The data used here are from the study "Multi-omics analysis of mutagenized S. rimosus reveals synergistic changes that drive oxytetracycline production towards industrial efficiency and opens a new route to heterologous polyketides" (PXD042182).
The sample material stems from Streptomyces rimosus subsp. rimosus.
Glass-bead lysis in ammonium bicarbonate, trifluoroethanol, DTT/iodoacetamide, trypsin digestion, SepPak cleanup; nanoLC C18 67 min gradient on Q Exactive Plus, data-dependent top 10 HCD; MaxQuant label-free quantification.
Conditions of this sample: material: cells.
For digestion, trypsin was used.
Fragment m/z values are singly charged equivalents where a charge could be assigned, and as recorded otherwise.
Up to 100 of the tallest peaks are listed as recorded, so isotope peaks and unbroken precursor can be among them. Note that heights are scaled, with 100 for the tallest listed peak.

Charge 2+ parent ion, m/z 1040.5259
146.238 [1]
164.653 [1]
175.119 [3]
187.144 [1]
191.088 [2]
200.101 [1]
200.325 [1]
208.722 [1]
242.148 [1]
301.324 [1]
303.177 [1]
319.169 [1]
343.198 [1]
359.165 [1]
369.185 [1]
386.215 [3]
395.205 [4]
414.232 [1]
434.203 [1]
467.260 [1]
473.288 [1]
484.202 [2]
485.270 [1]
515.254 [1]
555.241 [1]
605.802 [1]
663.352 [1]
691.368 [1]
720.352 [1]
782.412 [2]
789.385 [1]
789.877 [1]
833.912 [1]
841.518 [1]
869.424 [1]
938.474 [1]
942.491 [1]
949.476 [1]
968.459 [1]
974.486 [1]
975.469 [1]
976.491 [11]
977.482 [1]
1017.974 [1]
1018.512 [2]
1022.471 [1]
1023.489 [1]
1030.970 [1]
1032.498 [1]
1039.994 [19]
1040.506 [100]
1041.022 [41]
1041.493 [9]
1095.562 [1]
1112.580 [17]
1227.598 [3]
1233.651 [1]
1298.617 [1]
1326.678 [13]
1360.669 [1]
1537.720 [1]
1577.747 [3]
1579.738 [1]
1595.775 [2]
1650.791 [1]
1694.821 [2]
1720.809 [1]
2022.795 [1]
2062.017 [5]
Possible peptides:
1. TIQAAPGDVN[+0.9840]SSRPVAEPNR, probability 99%
Molecular formula: C86H142N28O32
Monoisotopic mass: 2079.0345 Da
Error: +1.3 ppm
Bond coverage: 10 of 19
Protein: Sec-independent protein translocase protein TatA (tatAd, A0ABY3ZCD4)
Position in protein: 71-90
Species: Streptomyces rimosus
Precursor neutral mass: 2079.037 Da
Explained peaks: y1 at 175.119, a2 at 187.144, int QA at 200.101, int IQ at 242.148, b3 at 343.198, y3-NH3 at 369.185, y3 at 386.215, b4 at 414.232, b5-H2O at 467.260, int PGDVN[+0.9840] at 484.202, b5 at 485.270, y4 at 515.254, y11-NH3++ at 605.802, y7 at 782.412, y15-H2O++ at 789.385, y15-NH3++ at 789.877, y16++ at 833.912, y17++ at 869.424, b10 at 968.459, y10-NH3 at 1095.562, y10 at 1112.580, y11 at 1227.598, b13 at 1298.617, y12 at 1326.678, y15-H2O at 1577.747, y15 at 1595.775, b17 at 1694.821, y17-NH3 at 1720.809